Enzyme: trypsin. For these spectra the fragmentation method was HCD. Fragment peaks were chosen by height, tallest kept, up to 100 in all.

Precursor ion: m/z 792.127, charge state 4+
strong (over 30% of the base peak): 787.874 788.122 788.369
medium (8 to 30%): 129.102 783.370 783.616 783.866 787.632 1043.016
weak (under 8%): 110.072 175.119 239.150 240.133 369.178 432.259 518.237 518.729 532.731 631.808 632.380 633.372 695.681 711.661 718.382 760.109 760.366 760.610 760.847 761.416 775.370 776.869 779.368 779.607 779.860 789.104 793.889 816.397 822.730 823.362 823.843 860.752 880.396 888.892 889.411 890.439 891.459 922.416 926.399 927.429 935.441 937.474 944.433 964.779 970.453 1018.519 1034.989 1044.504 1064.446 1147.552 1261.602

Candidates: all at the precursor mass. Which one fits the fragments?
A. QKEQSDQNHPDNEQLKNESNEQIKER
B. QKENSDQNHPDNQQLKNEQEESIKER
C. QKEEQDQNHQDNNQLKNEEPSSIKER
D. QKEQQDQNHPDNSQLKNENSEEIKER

Selected: B, QKENSDQNHPDNQQLKNEQEESIKER.

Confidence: confident, 99%
Annotation: 110.072 [H immonium], 175.119 [y1], 239.150 [b2-18], 240.133 [b2-17], 369.178 [b3-17], 432.259 [y3], 532.731 [b9-17^2], 632.380 [y5], 695.681 [y17^3], 760.109 [y25^4], 760.366 [y25^4+i], 760.610 [y25^4+2i], 761.416 [y6], 779.368 [y19^3], 787.632 [precursor-18^4], 787.874 [precursor-17^4], 788.122 [precursor-17^4+i], 788.369 [precursor-17^4+2i], 823.362 [b14-18^2], 823.843 [b14-17^2], 880.396 [b15-17^2], 888.892 [b15^2], 889.411 [y22^3], 926.399 [b8-18], 927.429 [y23^3], 944.433 [b16-17^2], 970.453 [y24^3], 1018.519 [y8], 1043.016 [y17^2], 1064.446 [b9-17], 1147.552 [y9], 1261.602 [y10]